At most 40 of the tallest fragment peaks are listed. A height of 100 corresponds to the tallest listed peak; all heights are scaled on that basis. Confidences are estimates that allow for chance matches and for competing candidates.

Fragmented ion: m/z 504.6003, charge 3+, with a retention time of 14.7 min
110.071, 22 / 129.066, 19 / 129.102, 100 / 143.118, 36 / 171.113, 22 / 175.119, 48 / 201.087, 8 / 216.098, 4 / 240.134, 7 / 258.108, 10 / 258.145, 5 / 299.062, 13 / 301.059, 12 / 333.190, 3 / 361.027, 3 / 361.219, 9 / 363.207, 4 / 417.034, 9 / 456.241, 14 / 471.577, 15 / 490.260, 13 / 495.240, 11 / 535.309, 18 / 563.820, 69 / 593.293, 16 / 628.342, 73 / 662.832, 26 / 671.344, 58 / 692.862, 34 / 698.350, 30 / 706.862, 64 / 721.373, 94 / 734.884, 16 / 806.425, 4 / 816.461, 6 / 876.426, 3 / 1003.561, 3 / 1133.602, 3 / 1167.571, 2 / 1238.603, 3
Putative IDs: {"VASGGC[+57.0215]VRPARPER": 0.90}
Modifications: carbamidomethylation on C6 | Formula: C61H106N24O19S | Share of listed intensity explained: 35% | Bond coverage: 5 of 13 | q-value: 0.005 | Protein's organism: Homo sapiens | Residues the ladder does not order: G4-R8, P9-E13
Assigned peaks: 143.118 -> a2 | 171.113 -> b2 | 175.119 -> y1 | 216.098 -> int. ASG | 240.134 -> b3-H2O | 258.145 -> b3 | 363.207 -> y6++ | 471.577 -> y13+++ | 662.832 -> y12-NH3++ | 671.344 -> y12++ | 698.350 -> y13-NH3++ | 706.862 -> y13++

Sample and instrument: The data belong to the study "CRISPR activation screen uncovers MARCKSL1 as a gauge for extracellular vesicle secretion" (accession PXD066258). Sample species: Homo sapiens. The digesting enzyme was trypsin. Fragmentation mode: HCD.